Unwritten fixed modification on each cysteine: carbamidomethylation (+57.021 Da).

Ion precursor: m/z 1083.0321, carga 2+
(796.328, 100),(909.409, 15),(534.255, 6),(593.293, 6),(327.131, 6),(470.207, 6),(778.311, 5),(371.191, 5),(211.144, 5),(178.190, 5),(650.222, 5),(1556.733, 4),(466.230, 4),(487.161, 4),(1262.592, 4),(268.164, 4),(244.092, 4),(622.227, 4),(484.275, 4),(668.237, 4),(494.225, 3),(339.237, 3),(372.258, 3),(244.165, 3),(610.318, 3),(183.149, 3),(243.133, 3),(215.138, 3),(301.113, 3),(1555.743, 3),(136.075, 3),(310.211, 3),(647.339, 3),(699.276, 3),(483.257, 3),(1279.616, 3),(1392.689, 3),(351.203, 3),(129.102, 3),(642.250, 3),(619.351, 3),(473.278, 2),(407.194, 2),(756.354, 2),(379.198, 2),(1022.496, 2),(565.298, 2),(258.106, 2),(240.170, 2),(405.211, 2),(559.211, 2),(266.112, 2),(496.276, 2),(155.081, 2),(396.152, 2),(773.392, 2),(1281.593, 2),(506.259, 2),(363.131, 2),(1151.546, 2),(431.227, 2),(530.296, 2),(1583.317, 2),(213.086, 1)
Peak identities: y7 at 796.328, y8 at 909.409, internal-YIQE at 534.255, b6-NH3 at 593.293, internal-PGGD at 327.131, y3 at 470.207, y7-H2O at 778.311, internal-IQE at 371.191, internal-PL at 211.144, internal-PGGDCY at 650.222, internal-PGGDC at 487.161, y11-NH3 at 1262.592, internal-GPL at 268.164, b2 at 244.092, internal-IQEI at 484.275, b5-NH3 at 494.225, b6 at 610.318, internal-PL-CO at 183.149, internal-EI at 243.133, internal-EI-CO at 215.138, b3 at 301.113, y13 at 1555.743, imm(Y) at 136.075, internal-PLV at 310.211, y6 at 699.276, y11 at 1279.616, y12 at 1392.689, y1-H2O at 129.102, y5 at 642.250, internal-PLVY at 473.278, b7-NH3 at 756.354, y9 at 1022.496, internal-QE at 258.106, internal-YIQ at 405.211, internal-GP at 155.081, b7 at 773.392, y10 at 1151.546
Match: NEGPLVYIQEIIPGGDCYK (0.99)
Mods: only the fixed ones | Chemical formula: C97H149N23O31S | Calculated mass: 2164.0511 Da | Error: -0.7 ppm | Share of listed intensity explained: 77% | Residues the ladder does not order: N1-E2, P4-V6, G15-D16, C17-K19

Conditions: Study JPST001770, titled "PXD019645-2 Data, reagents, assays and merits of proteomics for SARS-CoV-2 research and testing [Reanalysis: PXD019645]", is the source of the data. Proteolytic enzyme: trypsin. Tandem mass spectra were obtained on Orbitrap Fusion Lumos.